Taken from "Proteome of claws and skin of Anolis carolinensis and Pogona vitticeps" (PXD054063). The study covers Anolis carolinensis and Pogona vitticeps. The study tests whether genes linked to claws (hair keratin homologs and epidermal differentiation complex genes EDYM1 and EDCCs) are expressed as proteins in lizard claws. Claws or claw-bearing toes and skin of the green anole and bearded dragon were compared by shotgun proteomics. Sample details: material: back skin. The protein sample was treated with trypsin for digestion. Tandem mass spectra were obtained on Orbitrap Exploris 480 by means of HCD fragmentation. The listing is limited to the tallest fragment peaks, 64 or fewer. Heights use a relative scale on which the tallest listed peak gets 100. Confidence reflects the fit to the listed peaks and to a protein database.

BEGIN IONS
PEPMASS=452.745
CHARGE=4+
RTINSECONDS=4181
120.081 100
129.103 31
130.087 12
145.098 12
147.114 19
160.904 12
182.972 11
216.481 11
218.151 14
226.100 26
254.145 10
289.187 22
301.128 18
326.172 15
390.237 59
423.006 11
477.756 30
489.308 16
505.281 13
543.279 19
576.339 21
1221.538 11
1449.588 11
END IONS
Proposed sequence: TKYHVPLDMFSVTAAK (almost certain, 99%)
Mods: none
Formula: C83H130N20O23S
Calculated monoisotopic mass: 1806.9338 Da
Matched intensity: 74%
From protein: Nebulin isoform X1 (NEB, A0ABM5F1Q5)
Residues: 1619-1634
Protein's organism: Pogona vitticeps
Observed mass: 1806.951 Da
Residues the ladder does not order: T1-D8
Interpreted peaks:
- imm(F), 120.081
- y4, 390.237
- y1-H2O, 129.103
- b8 2+, 477.756
- y3, 289.187
- y6, 576.339
- y1, 147.114
- b9 2+, 543.279
- y5, 489.308
- int(PLD), 326.172
- y2, 218.151
- y3 2+, 145.098
- y1-NH3, 130.087